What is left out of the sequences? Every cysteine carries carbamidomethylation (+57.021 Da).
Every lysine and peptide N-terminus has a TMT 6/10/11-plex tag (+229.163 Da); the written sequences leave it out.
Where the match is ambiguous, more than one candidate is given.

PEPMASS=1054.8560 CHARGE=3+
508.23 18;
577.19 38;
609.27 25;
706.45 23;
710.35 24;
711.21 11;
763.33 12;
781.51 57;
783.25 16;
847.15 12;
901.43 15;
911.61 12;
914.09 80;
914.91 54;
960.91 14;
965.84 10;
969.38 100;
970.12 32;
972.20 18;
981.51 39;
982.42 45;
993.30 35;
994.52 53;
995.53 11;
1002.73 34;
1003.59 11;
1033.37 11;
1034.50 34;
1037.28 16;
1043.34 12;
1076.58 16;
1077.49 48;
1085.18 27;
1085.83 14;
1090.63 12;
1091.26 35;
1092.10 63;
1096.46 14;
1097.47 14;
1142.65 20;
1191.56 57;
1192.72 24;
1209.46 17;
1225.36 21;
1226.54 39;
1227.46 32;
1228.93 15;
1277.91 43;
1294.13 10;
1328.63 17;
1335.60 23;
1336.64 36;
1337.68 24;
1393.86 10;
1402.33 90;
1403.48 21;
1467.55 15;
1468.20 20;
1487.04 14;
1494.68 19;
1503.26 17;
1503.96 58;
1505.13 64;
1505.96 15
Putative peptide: MFTTAPDQVDKEDEDFQESNK via the M+1 peak
Confidence: probable
Alternative assignments: MFTTAPDQVDKEDEDFQ[+0.9840]ESNK - unlikely
A deamidated peptide is hard to tell from a heavier isotope of the unmodified one.
Mods: only the fixed ones | Matched intensity: 43% | Precursor neutral mass: 3161.546 Da (M+1 peak) | Residues the ladder does not order: M1-F2, Q8-D10, F16-Q17
Fragment matches, assuming the first: 969.38 b(13)(2+); 914.09 y(11)(2+); 1191.56 y(16)(2+); 781.51 b(5); 1226.54 y(17)(2+); 981.51 y(6); 577.19 y(3); 1336.64 b(19)(2+); 993.30 b(7); 1091.26 b(15)(2+); 1085.18 y(14)(2+); 609.27 b(3); 710.35 b(4); 706.45 y(4); 1335.60 b(10); 1225.36 y(8); 1142.65 y(15)(2+); 508.23 b(2); 1228.93 b(17)(2+); 1096.46 y(7); 763.33 b(5)-H2O; 847.15 b(11)(2+); 911.61 b(12)(2+); 711.21 b(4) M+1; 1033.37 b(14)(2+); 1393.86 b(20)(2+)

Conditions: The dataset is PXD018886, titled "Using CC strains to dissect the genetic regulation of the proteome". This sample is of Mus musculus origin. Liver proteomes from male and female mice of 58 Collaborative Cross inbred strains were profiled to study genetic and sex regulation of protein abundance and map protein QTLs. Samples were multiplexed in twelve TMT11plex sets with a pooled reference channel, each fractionated before LC-MS/MS. Conditions of this sample: material: liver; strain: Collaborative Cross inbred strains (mixed); mixed: 10 Collaborative Cross mice of both sexes plus pooled reference channel. Digestion protease: trypsin. Tandem mass spectra were obtained on Orbitrap Fusion Lumos by means of CID fragmentation. Fragment m/z values are accurate only to about 0.5.